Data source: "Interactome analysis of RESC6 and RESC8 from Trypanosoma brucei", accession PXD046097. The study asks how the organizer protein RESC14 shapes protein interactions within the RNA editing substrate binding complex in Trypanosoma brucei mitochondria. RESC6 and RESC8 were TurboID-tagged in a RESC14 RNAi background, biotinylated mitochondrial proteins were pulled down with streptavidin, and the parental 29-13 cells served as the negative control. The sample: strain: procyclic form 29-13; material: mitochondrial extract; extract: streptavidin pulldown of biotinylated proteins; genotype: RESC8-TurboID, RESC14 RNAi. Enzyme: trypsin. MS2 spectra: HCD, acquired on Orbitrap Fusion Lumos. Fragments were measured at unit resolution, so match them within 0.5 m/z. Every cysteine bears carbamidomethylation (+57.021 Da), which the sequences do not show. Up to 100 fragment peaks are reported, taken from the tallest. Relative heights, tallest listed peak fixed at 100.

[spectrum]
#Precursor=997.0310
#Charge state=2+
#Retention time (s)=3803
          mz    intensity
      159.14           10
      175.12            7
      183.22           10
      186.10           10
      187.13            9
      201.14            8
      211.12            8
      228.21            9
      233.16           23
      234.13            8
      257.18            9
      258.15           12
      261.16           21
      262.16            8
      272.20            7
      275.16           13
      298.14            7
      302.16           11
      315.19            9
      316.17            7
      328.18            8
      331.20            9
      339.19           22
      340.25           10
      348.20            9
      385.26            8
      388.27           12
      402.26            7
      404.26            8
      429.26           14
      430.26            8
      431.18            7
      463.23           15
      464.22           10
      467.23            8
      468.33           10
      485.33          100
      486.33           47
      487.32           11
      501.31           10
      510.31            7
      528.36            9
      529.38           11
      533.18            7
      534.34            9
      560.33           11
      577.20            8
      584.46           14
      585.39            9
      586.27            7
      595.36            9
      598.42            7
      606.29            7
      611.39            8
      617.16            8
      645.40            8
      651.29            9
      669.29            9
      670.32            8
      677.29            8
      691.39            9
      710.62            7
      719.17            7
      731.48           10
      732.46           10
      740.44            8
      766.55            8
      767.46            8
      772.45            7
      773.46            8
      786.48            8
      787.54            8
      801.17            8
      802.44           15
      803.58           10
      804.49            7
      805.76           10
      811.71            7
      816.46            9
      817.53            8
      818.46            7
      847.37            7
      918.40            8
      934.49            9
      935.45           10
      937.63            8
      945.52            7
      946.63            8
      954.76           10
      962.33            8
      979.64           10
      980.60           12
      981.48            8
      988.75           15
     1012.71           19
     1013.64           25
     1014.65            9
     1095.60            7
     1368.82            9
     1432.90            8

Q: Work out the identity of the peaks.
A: a2 233.16, y2-H2O 257.18, y2-NH3 258.15, b2 261.16, y2 275.16, b3 348.20, y3 388.27, b4 463.23, y4-H2O 467.23, y4-NH3 468.33, y4 485.33, a5 534.34, y5 584.46, y6 731.48, y7 802.44, y7 isotope 803.58, b8-H2O 816.46, b9 981.48, y9 1012.71

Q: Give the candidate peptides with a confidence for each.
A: FLSDVGNTM(ox)PIAFVPLQK
Confidence in the match: confident

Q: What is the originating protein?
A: Cytochrome C oxidase assembly protein, putative (Tb10.70.4380, Q38BT4), residues 109 to 126.

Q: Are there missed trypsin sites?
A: No missed cleavages.